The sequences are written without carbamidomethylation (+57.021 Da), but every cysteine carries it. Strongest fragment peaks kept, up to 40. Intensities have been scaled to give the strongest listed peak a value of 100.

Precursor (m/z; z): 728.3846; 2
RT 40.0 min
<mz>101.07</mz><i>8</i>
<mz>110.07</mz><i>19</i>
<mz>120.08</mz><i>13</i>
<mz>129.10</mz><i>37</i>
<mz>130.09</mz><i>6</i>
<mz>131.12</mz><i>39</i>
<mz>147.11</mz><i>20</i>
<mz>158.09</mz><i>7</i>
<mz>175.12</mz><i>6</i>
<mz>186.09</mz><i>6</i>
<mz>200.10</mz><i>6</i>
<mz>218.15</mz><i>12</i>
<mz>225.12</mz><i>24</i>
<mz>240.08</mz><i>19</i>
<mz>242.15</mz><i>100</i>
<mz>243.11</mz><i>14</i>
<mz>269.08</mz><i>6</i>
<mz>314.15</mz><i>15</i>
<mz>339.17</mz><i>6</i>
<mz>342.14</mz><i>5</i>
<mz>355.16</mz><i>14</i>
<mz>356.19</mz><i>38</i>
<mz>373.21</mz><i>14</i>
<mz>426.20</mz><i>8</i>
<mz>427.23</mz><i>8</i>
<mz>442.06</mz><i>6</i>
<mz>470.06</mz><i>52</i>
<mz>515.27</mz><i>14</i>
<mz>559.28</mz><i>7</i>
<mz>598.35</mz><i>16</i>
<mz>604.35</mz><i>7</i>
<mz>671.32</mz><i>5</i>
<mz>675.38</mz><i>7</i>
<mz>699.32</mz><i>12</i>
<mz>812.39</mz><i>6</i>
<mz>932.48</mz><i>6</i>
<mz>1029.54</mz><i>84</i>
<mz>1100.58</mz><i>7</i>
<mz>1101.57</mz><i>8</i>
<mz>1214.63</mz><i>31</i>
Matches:
1. IQNAPEQACLLAK (confidence 99%)
Modifications: only the fixed ones
Calculated mass: 1454.7551 Da
Error: -0.3 ppm
Share of listed intensity explained: 67%
Bond coverage: 8 of 12
From protein: 14-3-3 protein eta (YWHAH, Q04917)
Species: Homo sapiens
Measured neutral mass: 1454.755 Da
Residues whose order the peaks leave open: I1-Q2, E6-Q7, C9-L11
Explained peaks: 101.07 = Imm-Q, 129.10 = y1-H2O, 130.09 = y1-NH3, 147.11 = y1, 158.09 = internal NA-CO, 186.09 = internal NA, 200.10 = internal QA, 218.15 = y2, 225.12 = b2-NH3, 242.15 = b2, 243.11 = internal QN, 314.15 = internal QNA, 339.17 = b3-NH3, 355.16 = internal PEQ, 356.19 = b3, 426.20 = internal APEQ, 427.23 = b4, 515.27 = y9++, 604.35 = y5, 675.38 = y6, 932.48 = y8, 1029.54 = y9, 1100.58 = y10, 1214.63 = y11

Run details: This one is from Homo sapiens. Conditions of this sample: material: liver tissue; method: LC-MS/MS, Q Exactive HF. Precursor fragmentation: HCD.